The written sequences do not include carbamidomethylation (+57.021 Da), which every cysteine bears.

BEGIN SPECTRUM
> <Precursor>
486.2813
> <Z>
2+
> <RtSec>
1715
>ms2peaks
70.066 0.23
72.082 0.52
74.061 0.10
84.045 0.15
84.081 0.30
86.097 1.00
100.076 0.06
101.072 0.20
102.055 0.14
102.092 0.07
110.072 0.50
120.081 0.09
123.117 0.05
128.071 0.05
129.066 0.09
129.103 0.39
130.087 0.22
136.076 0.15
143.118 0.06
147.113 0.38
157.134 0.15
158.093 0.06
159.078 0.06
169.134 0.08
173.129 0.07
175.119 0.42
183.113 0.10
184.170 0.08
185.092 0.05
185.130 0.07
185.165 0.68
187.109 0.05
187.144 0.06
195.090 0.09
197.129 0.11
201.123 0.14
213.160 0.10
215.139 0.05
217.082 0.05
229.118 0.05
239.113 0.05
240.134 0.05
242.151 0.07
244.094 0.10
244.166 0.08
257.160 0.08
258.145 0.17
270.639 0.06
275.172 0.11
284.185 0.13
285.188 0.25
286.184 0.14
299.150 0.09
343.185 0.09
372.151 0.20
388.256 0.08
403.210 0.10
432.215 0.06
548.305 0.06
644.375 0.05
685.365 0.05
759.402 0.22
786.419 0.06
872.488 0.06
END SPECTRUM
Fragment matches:
147.113: y1 +K
275.172: y2 +Q
388.256: y3 +I
644.375: y5 +QQ
759.402: y6 +D
872.488: y7 +I
213.160: b2 +VI
129.103: y1-18
130.087: y1-17
257.160: y2-18
258.145: y2-17
185.165: a2
372.151: int. DQQ
72.082: imm. V
84.045: imm. Q-17
84.081: imm. K-17
86.097: imm. L/I
101.072: imm. Q
Putative peptide: VIDQQIQK (prob. 0.99)
Modifications: none; Chemical formula: C42H74N12O14; Precursor error: +3.4 ppm; Bond coverage: 6 of 7; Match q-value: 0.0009; Protein: Transport and Golgi organization protein 1 homolog (CELE_T22C1.6, Q22666); Location: 159-166

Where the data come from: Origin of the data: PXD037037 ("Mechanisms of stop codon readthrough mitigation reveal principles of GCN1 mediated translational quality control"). Organisms in this study: Caenorhabditis elegans and Homo sapiens. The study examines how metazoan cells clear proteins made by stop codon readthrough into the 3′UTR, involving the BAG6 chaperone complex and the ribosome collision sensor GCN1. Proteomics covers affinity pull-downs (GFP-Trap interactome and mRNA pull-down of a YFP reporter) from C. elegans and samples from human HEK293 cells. Digestion protease: trypsin. MS2 spectra: HCD, acquired on Q Exactive HF.